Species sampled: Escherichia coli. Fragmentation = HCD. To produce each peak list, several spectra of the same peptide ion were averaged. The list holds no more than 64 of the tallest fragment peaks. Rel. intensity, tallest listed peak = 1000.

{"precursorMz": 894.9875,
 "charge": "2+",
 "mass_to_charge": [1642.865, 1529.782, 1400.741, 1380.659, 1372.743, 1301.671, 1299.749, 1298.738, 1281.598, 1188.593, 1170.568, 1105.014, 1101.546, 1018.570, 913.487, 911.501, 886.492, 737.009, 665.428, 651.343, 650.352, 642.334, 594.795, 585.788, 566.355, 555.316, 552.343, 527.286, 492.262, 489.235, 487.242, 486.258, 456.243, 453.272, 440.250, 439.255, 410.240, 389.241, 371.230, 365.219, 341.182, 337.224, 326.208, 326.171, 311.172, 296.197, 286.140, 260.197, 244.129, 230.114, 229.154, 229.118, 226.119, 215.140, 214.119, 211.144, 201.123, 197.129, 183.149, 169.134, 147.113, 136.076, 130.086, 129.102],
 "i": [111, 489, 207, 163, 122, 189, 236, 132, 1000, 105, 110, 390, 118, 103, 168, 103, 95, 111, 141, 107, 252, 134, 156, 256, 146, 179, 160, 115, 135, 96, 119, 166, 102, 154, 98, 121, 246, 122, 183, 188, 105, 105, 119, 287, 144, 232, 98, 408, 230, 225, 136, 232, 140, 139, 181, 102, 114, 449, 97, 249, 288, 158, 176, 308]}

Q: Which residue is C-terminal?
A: K = lysine.

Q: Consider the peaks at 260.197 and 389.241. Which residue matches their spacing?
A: Between the peaks lies a gap of 129.044, matching glutamate (E), for which the residue mass is 129.043.

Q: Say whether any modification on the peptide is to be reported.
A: No reportable modification.

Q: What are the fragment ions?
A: {"y1-18": 129.102, "y1-17": 130.086, "y1": 147.113, "y2": 260.197, "y3-18": 371.230, "y3": 389.241, "b4": 492.262, "b11-18^2+": 585.788, "b11^2+": 594.795, "b12-18^2+": 642.334, "b12^2+": 651.343, "b8": 913.487, "b10": 1101.546, "b11-18": 1170.568, "b11": 1188.593, "b12": 1301.671, "a13": 1372.743, "b13": 1400.741, "b14": 1529.782, "b15": 1642.865}

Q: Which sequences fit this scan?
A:
#1 STFRPNPIGMSLVELK, probability 0.99

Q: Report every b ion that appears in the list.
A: b4, b8, b10, b11, b12, b13, b14 and b15.

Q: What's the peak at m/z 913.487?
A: m/z 913.487 is assigned as b8, that is, the first 8 residues (STFRPNPI), charge 1+.

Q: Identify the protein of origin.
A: tRNA (adenine(37)-N6)-methyltransferase (trmO, P28634), residues 93 to 108.